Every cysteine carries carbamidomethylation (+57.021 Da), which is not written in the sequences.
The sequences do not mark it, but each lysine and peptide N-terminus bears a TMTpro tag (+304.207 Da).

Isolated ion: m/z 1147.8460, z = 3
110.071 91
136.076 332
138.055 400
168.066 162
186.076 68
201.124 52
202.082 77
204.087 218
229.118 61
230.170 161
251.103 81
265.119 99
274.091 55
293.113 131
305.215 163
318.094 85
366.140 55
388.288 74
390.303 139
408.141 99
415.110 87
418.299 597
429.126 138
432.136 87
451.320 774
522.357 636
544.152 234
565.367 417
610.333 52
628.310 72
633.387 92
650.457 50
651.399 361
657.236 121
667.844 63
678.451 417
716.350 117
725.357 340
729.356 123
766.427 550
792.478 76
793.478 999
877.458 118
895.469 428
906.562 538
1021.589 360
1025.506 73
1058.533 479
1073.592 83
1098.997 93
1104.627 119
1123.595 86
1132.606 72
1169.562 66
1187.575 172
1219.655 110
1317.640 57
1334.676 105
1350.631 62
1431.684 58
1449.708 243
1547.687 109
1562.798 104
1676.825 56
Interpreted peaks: 136.076 -> immonium Y | 201.124 -> int LD-CO | 202.082 -> int NS | 229.118 -> int LD | 265.119 -> int YE-CO | 293.113 -> int YE | 305.215 -> cleaved tag | 318.094 -> int SDD | 390.303 -> a1 | 408.141 -> int DYE | 418.299 -> b1 | 432.136 -> int NSDD | 451.320 -> y1 | 522.357 -> y2 | 565.367 -> b2 | 633.387 -> y3-H2O | 650.457 -> a3 | 651.399 -> y3 | 678.451 -> b3 | 766.427 -> y4 | 793.478 -> b4 | 877.458 -> y5-H2O | 895.469 -> y5 | 906.562 -> b5 | 1021.589 -> b6 | 1058.533 -> y6 | 1104.627 -> b7-H3PO4 | 1169.562 -> y7-H2O | 1187.575 -> y7 | 1219.655 -> b8-H3PO4 | 1317.640 -> b8 | 1334.676 -> b9-H3PO4 | 1350.631 -> y8 | 1449.708 -> b10-H3PO4 | 1547.687 -> b10 | 1562.798 -> b11-H3PO4 | 1676.825 -> b12-H3PO4
Candidate peptides:
#1 IFLDLDT(ph)DDDLNSDDYEYEDEAK 99%
Molecular formula: C134[13C]14H220N27[15N]4O60P
Calculated monoisotopic mass: 3440.5205 Da
Precursor mass error: -1.3 ppm
Share of listed intensity explained: 74%
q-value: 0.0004
Protein: Ubiquitin carboxyl-terminal hydrolase 13 (USP13, Q92995)
Neutral mass: 3440.516 Da

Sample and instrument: This one is from Homo sapiens. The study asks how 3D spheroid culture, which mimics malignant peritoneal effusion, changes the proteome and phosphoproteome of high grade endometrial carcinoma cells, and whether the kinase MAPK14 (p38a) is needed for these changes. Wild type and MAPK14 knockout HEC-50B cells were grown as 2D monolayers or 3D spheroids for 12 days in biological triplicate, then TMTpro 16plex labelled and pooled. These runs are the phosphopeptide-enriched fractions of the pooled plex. Cleavage enzyme: trypsin. Peptides were fragmented with HCD and the spectra were recorded on Orbitrap Exploris 480.